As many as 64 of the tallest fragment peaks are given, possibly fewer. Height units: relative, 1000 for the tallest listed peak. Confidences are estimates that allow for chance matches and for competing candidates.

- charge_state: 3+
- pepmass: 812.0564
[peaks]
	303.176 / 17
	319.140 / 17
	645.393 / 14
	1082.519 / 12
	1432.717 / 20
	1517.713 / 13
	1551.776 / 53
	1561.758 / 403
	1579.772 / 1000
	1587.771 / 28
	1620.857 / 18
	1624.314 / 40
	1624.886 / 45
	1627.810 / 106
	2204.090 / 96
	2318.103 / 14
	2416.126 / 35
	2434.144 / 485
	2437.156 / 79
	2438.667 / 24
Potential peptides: {"DDPSQSANVLGEAQKLNDSQAPK with a sodium ion in place of a proton (+21.982 Da) (unlocalised)": "less likely"}
Precursor neutral mass: 2433.147 Da
Annotation: 2204.090 y(21) | 2434.144 precursor

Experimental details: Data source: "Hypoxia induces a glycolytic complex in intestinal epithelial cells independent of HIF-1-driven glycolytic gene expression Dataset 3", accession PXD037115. Organism(s): Homo sapiens. Proteins were cut into peptides with trypsin. The mass spectrometer used for acquisition was Q Exactive. The peak lists were processed by MaxQuant, which moves fragments of known charge to their 1+ m/z.